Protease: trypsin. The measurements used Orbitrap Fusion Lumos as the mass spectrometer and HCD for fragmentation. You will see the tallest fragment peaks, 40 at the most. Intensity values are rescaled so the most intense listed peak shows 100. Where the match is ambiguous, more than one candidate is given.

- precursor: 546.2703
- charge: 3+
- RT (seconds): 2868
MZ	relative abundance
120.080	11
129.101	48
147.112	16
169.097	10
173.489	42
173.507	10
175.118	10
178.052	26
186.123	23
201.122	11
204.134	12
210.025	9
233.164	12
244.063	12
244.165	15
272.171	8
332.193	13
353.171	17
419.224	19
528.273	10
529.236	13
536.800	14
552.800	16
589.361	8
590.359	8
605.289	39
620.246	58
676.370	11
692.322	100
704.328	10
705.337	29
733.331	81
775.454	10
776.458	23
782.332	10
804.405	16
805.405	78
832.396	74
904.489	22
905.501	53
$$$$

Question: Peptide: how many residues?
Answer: It contains 16 residues.

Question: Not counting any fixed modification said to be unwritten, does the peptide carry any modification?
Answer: Yes, it has carbamidomethylation on C5.

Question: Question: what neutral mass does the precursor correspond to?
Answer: 1635.789 Da, calculated as (m/z − 1.00728) × 3.

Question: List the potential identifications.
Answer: SRDTC[Carbamidomethyl]IVISGESGAGK
Estimated probability: 99%

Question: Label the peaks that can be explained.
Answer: {"692.322": "y8", "733.331": "b6", "805.405": "y9", "832.396": "b7", "620.246": "b5", "129.101": "y1-H2O", "605.289": "y7", "705.337": "a6", "186.123": "y2-H2O", "419.224": "y5", "804.405": "a7", "147.112": "y1", "332.193": "y4", "204.134": "y2", "201.122": "internal-IS"}

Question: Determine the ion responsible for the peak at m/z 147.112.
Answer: The annotation at m/z 147.112 is y1, which stands for the last residue (K), charge 1+.

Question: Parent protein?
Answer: Unconventional myosin-Ig (Myo1g, Q5SUA5), residues 99 to 114.